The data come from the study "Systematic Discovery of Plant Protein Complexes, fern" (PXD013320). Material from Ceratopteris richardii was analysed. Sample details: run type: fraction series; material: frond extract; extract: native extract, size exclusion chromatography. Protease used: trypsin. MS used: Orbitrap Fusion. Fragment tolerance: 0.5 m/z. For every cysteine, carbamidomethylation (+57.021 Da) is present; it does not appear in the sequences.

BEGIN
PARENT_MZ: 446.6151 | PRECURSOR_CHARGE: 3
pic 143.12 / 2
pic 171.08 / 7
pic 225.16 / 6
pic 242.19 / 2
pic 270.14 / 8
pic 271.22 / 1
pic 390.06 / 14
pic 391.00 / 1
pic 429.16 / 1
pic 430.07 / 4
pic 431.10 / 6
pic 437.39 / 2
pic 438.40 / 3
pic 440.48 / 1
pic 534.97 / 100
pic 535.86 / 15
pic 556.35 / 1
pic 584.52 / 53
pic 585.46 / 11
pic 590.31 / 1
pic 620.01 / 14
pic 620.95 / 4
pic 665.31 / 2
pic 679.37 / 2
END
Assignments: 534.97 y10++, 584.52 y11++ +V, 390.06 y11+++, 620.01 y12++ +A, 171.08 b2 +VA, 270.14 b3 +V, 438.40 b5 +PA
Match: VAVPAPHLLPVPK
Confidence in the match: confident
Competing matches: none
Mods: none | Elemental formula: C65H108N16O14 | Theoretical neutral mass: 1336.8231 Da | Mass error: +0.3 ppm | Matched intensity: 76% | Cleavages seen: 4 of 12 | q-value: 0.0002 | Protein: Enoyl reductase (ER) domain-containing protein (KP509_11G084200, A0A8T2TWP8) | Observed mass: 1336.823 Da | Stretches of unproven order: P4-A5, P6-K13